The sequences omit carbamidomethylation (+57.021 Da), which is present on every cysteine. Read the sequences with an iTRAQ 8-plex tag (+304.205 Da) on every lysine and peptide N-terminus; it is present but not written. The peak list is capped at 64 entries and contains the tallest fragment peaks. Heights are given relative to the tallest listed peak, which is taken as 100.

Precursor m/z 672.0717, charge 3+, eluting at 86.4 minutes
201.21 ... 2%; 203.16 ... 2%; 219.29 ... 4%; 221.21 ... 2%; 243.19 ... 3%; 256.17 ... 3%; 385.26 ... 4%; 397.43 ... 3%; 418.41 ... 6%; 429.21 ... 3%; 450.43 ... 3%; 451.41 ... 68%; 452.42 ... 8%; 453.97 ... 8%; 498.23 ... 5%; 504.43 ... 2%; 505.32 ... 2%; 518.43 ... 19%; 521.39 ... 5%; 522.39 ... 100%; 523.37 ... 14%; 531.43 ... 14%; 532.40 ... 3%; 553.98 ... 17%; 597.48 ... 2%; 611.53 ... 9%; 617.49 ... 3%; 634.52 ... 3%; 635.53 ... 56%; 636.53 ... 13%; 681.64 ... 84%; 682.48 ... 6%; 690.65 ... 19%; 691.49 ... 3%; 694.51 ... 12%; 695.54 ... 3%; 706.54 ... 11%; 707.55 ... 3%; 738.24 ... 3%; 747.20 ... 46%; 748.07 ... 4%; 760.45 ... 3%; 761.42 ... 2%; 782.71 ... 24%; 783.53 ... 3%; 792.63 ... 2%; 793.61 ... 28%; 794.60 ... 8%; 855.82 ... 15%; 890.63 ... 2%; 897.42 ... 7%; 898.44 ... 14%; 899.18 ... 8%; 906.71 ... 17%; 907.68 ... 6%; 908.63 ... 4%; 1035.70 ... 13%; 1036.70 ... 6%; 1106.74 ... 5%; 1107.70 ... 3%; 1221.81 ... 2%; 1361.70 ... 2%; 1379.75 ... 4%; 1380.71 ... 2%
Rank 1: LLYVLEADSAIAK, very high, 99%
Mods: only the fixed ones | Monoisotopic mass: 2013.1972 Da | Precursor mass error: -1.9 ppm | Explained intensity: 82% | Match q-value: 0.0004 | Protein: Periplakin (Ppl, A6K4P2) | Protein positions: 81-93 | Observed mass: 2013.193 Da
Peaks accounted for:
mz,ion
451.41,y1
522.39,y2
635.53,y3
706.54,y4
418.41,b1
531.43,b2
694.51,b3
906.71,b5
453.97,b5 2+
1035.70,b6
518.43,b6 2+
1106.74,b7
553.98,b7 2+
1379.75,b10
690.65,b10 2+
747.20,b11 2+
782.71,b12 2+
504.43,y2-H2O
617.49,y3-H2O
890.63,y6-H2O
681.64,b10-H2O 2+
611.53,y9 2+ or b8 2+
793.61,y5 or b4
452.42,y1 M+1
523.37,y2 M+1
532.40,b2 M+1
636.53,y3 M+1
695.54,b3 M+1
707.55,y4 M+1
907.68,b5 M+1
1036.70,b6 M+1
1107.70,b7 M+1
1380.71,b10 M+1

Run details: Species: Rattus rattus. enzyme=trypsin. Data were collected with CID fragmentation on LTQ Orbitrap Velos. Fragment m/z values are accurate only to about 0.5.